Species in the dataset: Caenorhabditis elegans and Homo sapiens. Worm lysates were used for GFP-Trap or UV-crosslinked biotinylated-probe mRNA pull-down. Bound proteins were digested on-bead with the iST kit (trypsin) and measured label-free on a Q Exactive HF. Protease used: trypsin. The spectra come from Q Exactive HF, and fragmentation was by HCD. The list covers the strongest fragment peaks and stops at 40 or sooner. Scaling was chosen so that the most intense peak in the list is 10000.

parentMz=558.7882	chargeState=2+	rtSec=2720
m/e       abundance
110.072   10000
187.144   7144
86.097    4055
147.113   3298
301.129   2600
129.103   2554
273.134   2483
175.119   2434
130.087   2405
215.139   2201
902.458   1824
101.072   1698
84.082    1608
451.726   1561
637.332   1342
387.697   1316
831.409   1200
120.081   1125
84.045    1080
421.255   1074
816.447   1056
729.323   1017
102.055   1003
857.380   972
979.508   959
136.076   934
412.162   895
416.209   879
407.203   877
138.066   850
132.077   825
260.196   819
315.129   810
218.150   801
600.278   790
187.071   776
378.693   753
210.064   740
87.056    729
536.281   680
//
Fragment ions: imm. E-H2O (84.045), imm. K-NH3 (84.082), imm. L/I (86.097), imm. Q (101.072), imm. E (102.055), imm. H (110.072), y1-H2O (129.103), y1-NH3 (130.087), imm. Y (136.076), y1 (147.113), internal GE (187.071), y2 (260.196), a2 (273.134), b2 (301.129), internal GEQ (315.129), b3-H2O (412.162), b5 (600.278), b6 (729.323), y7 (816.447), b7 (857.380), y8 (979.508)
Likeliest peptide: HYELGEQIK 0.99
PTMs: none
Formula: C50H77N13O16
Calculated mass: 1115.5611 Da
Precursor mass error: +0.6 ppm
Share of listed intensity explained: 60%
Backbone bonds with an ion: 6 of 8
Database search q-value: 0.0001
From protein: Spectrin beta chain (sma-1, G5EFW3)
Neutral mass: 1115.562 Da
Order taken from the database: E3-G5